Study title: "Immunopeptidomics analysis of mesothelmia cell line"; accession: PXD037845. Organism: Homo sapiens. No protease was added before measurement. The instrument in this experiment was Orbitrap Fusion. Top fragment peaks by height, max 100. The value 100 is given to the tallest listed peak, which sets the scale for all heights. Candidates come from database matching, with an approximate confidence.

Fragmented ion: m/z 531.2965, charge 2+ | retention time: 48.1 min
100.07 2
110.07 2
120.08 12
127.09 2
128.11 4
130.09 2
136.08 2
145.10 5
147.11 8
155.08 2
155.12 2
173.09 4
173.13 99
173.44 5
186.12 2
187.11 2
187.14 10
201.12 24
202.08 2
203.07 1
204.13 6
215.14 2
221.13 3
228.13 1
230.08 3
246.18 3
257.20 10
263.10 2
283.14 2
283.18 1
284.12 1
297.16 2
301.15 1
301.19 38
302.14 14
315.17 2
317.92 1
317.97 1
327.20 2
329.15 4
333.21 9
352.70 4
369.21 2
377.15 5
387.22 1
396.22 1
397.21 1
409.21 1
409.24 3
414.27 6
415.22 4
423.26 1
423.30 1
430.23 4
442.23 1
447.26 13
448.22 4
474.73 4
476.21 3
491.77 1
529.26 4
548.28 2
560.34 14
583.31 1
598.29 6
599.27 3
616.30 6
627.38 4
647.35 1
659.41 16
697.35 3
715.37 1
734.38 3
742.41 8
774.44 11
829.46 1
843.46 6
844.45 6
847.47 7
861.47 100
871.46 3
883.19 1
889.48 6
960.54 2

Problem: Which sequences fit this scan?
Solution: TVSDVLNSVK (prob. 99%)

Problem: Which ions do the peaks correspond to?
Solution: y8 at 861.47, a2 at 173.13, b2 at 201.12, y6 at 659.41, internal-VSD at 302.14, y5 at 560.34, y4 at 447.26, y7 at 774.44, y3 at 333.21, y1 at 147.11, y8-18 at 843.46, y8-17 at 844.45, y4-17 at 430.23, internal-SDVL at 415.22, y2 at 246.18, internal-LNS-18 at 297.16, internal-NSV-18 at 283.14, y1-17 at 130.09, internal-NS at 202.08, internal-VLN at 327.20, internal-LNS at 315.17, y9 at 960.54, internal-VS at 187.11, internal-NSV at 301.15, internal-DVLN at 442.23, internal-VSD-18 at 284.12, internal-LN at 228.13, internal-SD at 203.07

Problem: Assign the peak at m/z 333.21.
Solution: Ion y3 is the peak at m/z 333.21: the last 3 residues (SVK), charge 1+.

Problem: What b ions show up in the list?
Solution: b2.

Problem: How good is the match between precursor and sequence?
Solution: Error +1.9 ppm vs. calculated m/z 531.2955.